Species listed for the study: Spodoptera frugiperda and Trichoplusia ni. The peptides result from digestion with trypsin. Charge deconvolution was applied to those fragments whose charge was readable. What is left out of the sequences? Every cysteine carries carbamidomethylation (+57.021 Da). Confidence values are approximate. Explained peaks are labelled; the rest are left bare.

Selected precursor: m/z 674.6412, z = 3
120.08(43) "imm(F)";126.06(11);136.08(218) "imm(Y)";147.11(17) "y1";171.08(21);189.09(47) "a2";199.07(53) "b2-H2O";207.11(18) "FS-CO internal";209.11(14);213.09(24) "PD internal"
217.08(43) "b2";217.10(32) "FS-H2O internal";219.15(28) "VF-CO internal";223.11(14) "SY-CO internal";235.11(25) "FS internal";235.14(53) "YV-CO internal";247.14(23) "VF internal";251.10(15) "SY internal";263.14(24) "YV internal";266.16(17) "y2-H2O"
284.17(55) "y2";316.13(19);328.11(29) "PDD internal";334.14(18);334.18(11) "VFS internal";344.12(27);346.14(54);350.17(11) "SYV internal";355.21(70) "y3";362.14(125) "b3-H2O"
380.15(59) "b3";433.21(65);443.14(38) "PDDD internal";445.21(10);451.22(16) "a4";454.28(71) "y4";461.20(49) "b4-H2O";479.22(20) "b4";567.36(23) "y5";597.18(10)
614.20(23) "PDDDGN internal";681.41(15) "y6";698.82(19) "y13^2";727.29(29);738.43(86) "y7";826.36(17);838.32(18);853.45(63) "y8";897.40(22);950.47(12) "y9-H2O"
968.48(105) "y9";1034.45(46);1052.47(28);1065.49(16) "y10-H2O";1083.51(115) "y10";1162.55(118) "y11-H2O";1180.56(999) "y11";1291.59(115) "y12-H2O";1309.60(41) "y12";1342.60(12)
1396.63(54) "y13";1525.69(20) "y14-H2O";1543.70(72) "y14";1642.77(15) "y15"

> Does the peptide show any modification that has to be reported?
Nope.

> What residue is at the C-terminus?
Lysine, symbol K.

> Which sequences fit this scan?
ESYVFSEPDDDGNIVAHK (99%)

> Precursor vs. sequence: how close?
Calculated m/z 674.6411 implies an error of +0.2 ppm.

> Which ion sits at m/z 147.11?
The ion observed at m/z 147.11 is y1. It represents the last residue (K), charge 1+.